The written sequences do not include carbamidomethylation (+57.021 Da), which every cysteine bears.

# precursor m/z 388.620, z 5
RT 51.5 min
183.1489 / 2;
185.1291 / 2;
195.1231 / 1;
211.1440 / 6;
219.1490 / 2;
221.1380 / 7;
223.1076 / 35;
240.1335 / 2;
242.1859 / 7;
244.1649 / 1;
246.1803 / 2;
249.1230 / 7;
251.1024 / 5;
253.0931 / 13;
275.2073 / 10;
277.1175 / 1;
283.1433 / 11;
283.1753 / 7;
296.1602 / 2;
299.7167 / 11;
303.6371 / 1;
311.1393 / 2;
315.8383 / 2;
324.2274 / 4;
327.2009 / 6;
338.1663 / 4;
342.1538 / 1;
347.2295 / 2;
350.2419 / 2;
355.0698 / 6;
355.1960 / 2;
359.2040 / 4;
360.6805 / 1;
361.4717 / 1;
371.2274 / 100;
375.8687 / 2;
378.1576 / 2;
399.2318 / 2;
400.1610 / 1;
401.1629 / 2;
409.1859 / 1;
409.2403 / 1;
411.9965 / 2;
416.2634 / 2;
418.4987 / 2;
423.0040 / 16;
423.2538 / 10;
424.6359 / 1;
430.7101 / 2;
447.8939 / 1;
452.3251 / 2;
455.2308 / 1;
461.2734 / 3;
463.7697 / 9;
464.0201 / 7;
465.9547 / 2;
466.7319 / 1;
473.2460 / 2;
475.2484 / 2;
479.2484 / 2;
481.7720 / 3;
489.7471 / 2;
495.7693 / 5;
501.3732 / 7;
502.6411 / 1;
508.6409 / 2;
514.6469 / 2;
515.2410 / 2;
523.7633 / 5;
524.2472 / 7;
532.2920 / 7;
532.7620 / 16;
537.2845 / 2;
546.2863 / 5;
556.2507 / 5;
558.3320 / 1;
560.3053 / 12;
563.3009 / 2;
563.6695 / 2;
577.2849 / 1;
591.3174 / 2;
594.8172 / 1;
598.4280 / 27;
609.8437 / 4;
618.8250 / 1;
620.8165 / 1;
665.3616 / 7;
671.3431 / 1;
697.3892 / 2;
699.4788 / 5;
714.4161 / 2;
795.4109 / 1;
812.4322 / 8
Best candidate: SYFEKSKEQLTPLIKK
Estimated confidence: fairly confident
Formula: C90H147N21O26 | Share of listed intensity explained: 23% | Backbone bonds with an ion: 6 of 15 | Protein: Apolipoprotein A-II (APOA2, P02652) | Neutral mass: 1938.064 Da
Assigned peaks:
a2 223.11
b2 251.10
y2 275.21
y5++ 299.72
internal PLI 324.23
y6++ 350.24
b11+++ 447.89
internal PLIK 452.33
y4 501.37
y13+++ 514.65
y14+++ 563.67
y5 598.43
b10++ 620.82
b11++ 671.34
y6 699.48

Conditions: organism=Homo sapiens. Digestion of the proteins employed trypsin. MS2 fragmentation method: HCD.